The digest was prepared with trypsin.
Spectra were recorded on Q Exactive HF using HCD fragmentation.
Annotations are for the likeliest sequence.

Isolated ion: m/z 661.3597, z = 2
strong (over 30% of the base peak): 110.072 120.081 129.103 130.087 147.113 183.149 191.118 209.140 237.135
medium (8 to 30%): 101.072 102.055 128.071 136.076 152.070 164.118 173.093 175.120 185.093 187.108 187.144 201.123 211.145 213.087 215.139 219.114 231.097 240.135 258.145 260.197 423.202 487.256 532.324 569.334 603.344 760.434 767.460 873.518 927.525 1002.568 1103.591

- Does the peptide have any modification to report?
  Negative.

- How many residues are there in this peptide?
  11 amino acid residues.

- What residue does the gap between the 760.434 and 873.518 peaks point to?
  That is a gap of 113.084, so it matches leucine or isoleucine (L/I) (residue mass 113.084).

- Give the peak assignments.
  147.113 (y1 +K), 532.324 (y4 +TQR), 760.434 (y6 +VE), 873.518 (y7 +L), 1002.568 (y8 +E), 1103.591 (y9 +T), 219.114 (b2 +AF), 129.103 (y1-H2O), 130.087 (y1-NH3), 191.118 (a2), 101.072 (imm(Q)), 102.055 (imm(E)), 120.081 (imm(F))

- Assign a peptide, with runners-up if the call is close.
  AFTELVETQRK [confident, 99%]

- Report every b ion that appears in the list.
  b2.